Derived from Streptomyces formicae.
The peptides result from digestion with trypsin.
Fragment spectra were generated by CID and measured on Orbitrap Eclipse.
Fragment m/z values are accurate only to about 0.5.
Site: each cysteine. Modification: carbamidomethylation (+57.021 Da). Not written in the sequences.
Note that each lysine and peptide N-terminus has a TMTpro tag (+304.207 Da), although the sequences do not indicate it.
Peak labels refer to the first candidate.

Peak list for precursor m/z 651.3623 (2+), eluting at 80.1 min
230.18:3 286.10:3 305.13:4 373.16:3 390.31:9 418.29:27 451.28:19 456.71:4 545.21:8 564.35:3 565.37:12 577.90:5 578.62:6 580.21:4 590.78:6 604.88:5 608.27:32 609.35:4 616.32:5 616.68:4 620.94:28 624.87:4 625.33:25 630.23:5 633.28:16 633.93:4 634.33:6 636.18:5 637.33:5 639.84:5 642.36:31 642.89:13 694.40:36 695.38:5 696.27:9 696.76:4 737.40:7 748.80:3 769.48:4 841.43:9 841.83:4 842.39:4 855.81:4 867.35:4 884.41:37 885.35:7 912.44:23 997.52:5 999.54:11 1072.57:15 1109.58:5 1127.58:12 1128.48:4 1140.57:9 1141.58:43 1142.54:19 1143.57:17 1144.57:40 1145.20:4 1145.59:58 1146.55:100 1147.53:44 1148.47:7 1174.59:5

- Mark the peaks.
  608.27 (y5), 737.40 (y6 +E), 884.41 (y7 +F), 418.29 (b1 +L), 565.37 (b2 +F), 694.40 (b3 +E), 841.43 (b4 +F), 912.44 (b5 +A), 999.54 (b6 +S), 1127.58 (b7 +Q), 286.10 (y2-NH3), 373.16 (y3-NH3), 867.35 (y7-NH3), 1109.58 (b7-H2O), 390.31 (a1), 642.36 (precursor-H2O^2), 609.35 (y5 M+1), 695.38 (b3 M+1), 885.35 (y7 M+1), 1128.48 (b7 M+1)

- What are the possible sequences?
  LFEFASQR - 99%

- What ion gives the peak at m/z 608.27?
  You are looking at y5 at m/z 608.27, which corresponds to the last 5 residues (FASQR), charge 1+.